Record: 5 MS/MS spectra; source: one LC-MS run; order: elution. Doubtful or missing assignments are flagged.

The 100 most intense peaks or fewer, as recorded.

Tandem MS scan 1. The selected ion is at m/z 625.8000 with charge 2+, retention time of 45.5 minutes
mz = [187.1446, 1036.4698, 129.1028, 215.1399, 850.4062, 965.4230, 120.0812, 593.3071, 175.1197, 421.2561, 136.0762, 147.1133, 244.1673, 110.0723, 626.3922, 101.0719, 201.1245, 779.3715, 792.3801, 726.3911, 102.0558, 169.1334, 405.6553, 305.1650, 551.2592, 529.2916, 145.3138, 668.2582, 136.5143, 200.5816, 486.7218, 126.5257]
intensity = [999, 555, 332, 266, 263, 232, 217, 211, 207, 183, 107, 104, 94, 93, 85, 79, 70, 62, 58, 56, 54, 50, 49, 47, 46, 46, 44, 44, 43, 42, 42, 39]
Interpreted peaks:
* 120.0812 = imm. F
* 175.1197 = y1
* 187.1446 = a2
* 215.1399 = b2
* 305.1650 = y2-17
* 421.2561 = y3
* 593.3071 = y5
* 779.3715 = y6
* 850.4062 = y7
* 1036.4698 = y9
Sequences that fit: {"TLADAE[+57.0215]GDVFR": "70%"}
Precursor neutral mass: 1249.585 Da

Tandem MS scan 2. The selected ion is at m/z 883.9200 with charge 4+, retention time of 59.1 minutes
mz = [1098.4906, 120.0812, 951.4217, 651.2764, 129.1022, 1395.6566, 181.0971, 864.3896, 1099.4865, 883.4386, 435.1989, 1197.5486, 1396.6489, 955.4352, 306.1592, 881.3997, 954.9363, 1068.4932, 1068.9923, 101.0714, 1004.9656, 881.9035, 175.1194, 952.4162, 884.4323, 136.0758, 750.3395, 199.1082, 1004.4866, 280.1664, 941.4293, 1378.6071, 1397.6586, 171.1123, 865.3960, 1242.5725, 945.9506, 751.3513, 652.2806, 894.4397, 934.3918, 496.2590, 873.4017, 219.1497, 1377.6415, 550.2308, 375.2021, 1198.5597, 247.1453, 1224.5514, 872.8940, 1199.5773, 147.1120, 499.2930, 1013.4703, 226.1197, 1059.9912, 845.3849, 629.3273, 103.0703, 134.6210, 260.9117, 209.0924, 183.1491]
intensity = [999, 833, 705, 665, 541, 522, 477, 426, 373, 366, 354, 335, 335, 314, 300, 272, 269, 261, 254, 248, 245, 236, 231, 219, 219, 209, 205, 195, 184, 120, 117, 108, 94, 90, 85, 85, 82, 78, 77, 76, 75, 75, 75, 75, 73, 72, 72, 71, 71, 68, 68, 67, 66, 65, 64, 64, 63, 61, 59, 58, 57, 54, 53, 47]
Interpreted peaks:
* 101.0714 = imm. Q
* 120.0812 = imm. F
* 136.0758 = imm. Y
* 171.1123 = int PT-28
* 175.1194 = y1
* 181.0971 = int PT-18
* 199.1082 = int PT
* 219.1497 = int FV-28
* 226.1197 = int QP
* 247.1453 = int FV
* 306.1592 = y2
* 375.2021 = int FVQ
* 435.1989 = y3
* 496.2590 = int KGYF
* 499.2930 = b5
* 550.2308 = y4
* 651.2764 = y5
* 652.2806 = y5 iso1
* 750.3395 = y6
* 845.3849 = b8
* 864.3896 = y7
* 865.3960 = y7 iso1
* 872.8940 = b17-17(2+)
* 873.4017 = b17-17(2+) iso1
* 881.3997 = b17(2+)
* 881.9035 = b17(2+) iso1
* 934.3918 = y8-17
* 941.4293 = b10-18
* 945.9506 = b18-18(2+)
* 951.4217 = y8
* 954.9363 = b18(2+)
* 955.4352 = b18(2+) iso1
* 1004.4866 = b19(2+)
* 1059.9912 = b20-17(2+)
* 1068.4932 = b20(2+)
* 1068.9923 = b20(2+) iso1
* 1098.4906 = y9
* 1099.4865 = y9 iso1
* 1197.5486 = y10
* 1198.5597 = y10 iso1
* 1224.5514 = b12-18
* 1242.5725 = b12
* 1377.6415 = y12-18
* 1378.6071 = y12-17
* 1395.6566 = y12
* 1396.6489 = y12 iso1
* 1397.6586 = y12 iso2
Sequences that fit: {"EGAKLEC[+57.0215]GGGPWGNKGYFVQPTVFSNVTDEMR isolated at M+2": "98%"}
Elemental formula: C155H232N42O49S2
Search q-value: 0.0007
Precursor neutral mass: 3531.651 Da (M+2 peak)

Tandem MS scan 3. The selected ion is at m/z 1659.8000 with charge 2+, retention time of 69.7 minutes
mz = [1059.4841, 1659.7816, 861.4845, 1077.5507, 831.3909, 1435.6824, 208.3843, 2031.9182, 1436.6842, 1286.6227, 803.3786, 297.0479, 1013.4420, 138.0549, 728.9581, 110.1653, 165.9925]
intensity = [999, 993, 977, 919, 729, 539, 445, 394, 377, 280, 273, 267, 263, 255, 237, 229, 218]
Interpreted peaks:
* 831.3909 = b7
* 861.4845 = y7
* 1059.4841 = b9
* 1077.5507 = y9
* 1286.6227 = b11
* 1435.6824 = y12
* 1436.6842 = y12 iso1
Sequences that fit: {"TVC[+57.0215]IYGHLDVQPAALEDGWDSEPFTLVER isolated at M+1": "60%"}
Precursor neutral mass: 3317.585 Da (M+1 peak)

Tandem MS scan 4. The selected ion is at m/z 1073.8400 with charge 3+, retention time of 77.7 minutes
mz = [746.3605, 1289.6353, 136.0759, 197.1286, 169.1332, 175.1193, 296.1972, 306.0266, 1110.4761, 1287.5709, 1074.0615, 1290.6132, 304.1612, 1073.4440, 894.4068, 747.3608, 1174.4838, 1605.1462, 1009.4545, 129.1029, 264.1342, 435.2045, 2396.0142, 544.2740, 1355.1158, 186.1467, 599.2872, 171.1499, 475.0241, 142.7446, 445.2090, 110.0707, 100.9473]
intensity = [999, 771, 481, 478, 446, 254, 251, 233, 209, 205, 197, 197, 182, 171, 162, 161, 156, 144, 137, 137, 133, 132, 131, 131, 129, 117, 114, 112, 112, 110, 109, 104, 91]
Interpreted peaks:
* 110.0707 = imm. H
* 136.0759 = imm. Y
* 169.1332 = int VP-28
* 175.1193 = y1
* 197.1286 = int VP
* 296.1972 = int VPV
* 304.1612 = y2
* 435.2045 = y3
* 445.2090 = int PPSY
* 544.2740 = int PPSYV
* 599.2872 = b6
* 746.3605 = b7
* 747.3608 = b7 iso1
* 1174.4838 = y9
* 1287.5709 = y10
* 1289.6353 = b12
Sequences that fit: {"HSGGFIFPPSYVPVVMSELTDQM[+15.9949]TFMER isolated at M+1": "85%"}
Elemental formula: C145H216N34O43S3
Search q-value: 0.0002
Precursor neutral mass: 3218.498 Da (M+1 peak)

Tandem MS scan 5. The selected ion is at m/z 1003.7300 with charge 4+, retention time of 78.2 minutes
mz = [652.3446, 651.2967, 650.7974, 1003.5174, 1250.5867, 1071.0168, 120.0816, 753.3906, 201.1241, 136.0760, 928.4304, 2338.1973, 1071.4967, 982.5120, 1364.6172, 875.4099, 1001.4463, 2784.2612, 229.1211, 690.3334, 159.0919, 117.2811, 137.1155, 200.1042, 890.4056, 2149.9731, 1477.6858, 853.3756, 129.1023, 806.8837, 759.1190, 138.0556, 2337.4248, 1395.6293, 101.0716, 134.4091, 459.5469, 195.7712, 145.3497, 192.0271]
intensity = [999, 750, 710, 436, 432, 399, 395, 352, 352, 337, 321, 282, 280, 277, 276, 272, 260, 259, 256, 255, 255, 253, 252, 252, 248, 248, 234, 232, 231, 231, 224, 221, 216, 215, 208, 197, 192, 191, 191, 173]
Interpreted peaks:
* 101.0716 = imm. Q
* 120.0816 = imm. F
* 129.1023 = y1-18
* 136.0760 = imm. Y
* 159.0919 = imm. W
* 200.1042 = int QA
* 201.1241 = a2
* 229.1211 = b2
* 650.7974 = b11(2+)
* 651.2967 = b11(2+) iso1
* 652.3446 = y6
* 753.3906 = y7
* 806.8837 = b14(2+)
* 853.3756 = b7
* 928.4304 = y16(2+)
* 1071.0168 = y18(2+)
* 1250.5867 = y11
Sequences that fit: {"DLDKAM[+15.9949]YFTQALQAGTVWVNTYNIVTC[+57.0215]HTPFGGFK isolated at M+2": "75%", "DLDKAM[+15.9949]YFTQALQ[+0.9840]AGTVWVNTYNIVTC[+57.0215]HTPFGGFK isolated at M+1": "5%"}
Deamidation and a 13C precursor both add about 1 Da.
Precursor neutral mass: 4010.891 Da (M+2 peak)

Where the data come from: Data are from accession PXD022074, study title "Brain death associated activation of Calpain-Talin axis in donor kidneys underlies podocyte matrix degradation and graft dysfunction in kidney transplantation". The sample originates from Homo sapiens. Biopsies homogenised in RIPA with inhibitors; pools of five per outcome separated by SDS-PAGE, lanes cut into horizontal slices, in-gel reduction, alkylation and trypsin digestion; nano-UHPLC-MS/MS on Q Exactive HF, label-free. Sample conditions: run type: fraction series; material: kidney cortex biopsy, pooled; fraction: gel slice 13. The peptides result from digestion with trypsin. Tandem mass spectra were obtained on Q Exactive HF.